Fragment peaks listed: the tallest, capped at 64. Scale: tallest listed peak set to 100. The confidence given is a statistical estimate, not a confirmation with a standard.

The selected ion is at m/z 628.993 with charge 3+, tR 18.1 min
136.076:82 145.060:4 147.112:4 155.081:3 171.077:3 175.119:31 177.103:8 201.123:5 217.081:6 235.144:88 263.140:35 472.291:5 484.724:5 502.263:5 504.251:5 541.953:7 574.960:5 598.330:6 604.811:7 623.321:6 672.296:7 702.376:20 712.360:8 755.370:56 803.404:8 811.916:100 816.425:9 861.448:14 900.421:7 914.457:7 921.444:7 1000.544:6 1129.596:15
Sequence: YVLSSQHRPDISPTER 0.90
Theoretical neutral mass: 1883.9490 Da | Bonds covered: 7 of 15 | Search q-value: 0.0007 | Protein: Afadin (Afdn, Q9QZQ1) | Location: 644-659 | Organism: Mus musculus
Explained peaks: imm(Y) 136.076, y1 175.119, int LS 201.123, a2 235.144, b2 263.140, y4 502.263, prec-NH3^3 623.321, y6 702.376, y13^2 755.370, y14-NH3^2 803.404, y14^2 811.916, y15^2 861.448, y8 914.457

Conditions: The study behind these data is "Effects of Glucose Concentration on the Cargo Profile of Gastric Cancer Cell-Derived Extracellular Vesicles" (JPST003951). Sample species: Mus musculus. Sample conditions: strain: GAN-KP gastric cancer cells; material: extracellular vesicles from conditioned medium. The digesting enzyme was trypsin. Instrument: Q Exactive.